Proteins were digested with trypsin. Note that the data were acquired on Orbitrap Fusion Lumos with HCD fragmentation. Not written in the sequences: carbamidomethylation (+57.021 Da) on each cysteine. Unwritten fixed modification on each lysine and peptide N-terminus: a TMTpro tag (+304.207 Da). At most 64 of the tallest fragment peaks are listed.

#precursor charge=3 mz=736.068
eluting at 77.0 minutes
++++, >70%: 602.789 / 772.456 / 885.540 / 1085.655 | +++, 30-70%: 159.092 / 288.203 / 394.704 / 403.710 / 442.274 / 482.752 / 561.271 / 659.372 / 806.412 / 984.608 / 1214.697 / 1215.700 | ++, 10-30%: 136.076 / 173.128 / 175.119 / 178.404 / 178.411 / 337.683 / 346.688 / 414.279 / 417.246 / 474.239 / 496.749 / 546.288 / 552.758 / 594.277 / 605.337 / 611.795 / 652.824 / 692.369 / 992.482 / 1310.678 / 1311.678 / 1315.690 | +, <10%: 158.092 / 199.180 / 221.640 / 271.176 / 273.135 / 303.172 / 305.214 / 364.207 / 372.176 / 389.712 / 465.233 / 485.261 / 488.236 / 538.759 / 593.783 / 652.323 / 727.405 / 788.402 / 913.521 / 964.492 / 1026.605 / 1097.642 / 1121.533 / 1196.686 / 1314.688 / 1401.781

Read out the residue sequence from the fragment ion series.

Precursor (3+) at m/z 736.068: neutral mass 2205.182 Da.

y ladder, read from the C-terminal end, beginning with water plus a proton (19.018):
y1 175.119: +156.101 = R
y2 288.203: +113.084 = L/I
y3 417.246: +129.043 = E
y4 546.288: +129.042 = E
y5 659.372: +113.084 = L/I
y6 772.456: +113.084 = L/I
y7 885.540: +113.084 = L/I
y8 984.608: +99.068 = V
y9 1085.655: +101.047 = T
y10 1214.697: +129.042 = E
Delta (MH+ - last y): 991.49 = an unread stretch

b series read N-terminus first; origin at a proton (1.007):
b1 442.274: +441.267 = H with the terminal +304.21
b2 605.337: +163.063 = Y
b3 692.369: +87.032 = S
b4 806.412: +114.043 = N
b5 992.482: +186.070 = W
b6 1121.533: +129.051 = E

Peptide: HYSNWETVLILEELR | calculated mass: 2205.175 Da. Note that the steps do not separate L from I.

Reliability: very strong
Fragment ions:
- 175.119: y1
- 288.203: y2
- 417.246: y3
- 546.288: y4
- 659.372: y5
- 772.456: y6
- 885.540: y7
- 984.608: y8
- 1085.655: y9
- 1214.697: y10
- 442.274: b1
- 221.640: b1^2
- 605.337: b2
- 303.172: b2^2
- 692.369: b3
- 346.688: b3^2
- 806.412: b4
- 403.710: b4^2
- 992.482: b5
- 496.749: b5^2
- 1121.533: b6
- 561.271: b6^2
- 611.795: b7^2
- 158.092: y1-17
- 271.176: y2-17
- 1196.686: y10-18
- 337.683: b3-18^2
- 788.402: b4-18
- 394.704: b4-18^2
- 488.236: b5-17^2
- 552.758: b6-17^2
- 602.789: b7-18^2
- 652.323: b8-18^2
- 414.279: a1
- 964.492: a5
- 372.176: int LEE
- 485.261: int ILEE
- 136.076: immonium Y
- 159.092: immonium W
- 305.214: intact tag
- 652.824: b8-18^2 13C
- 1215.700: y10 13C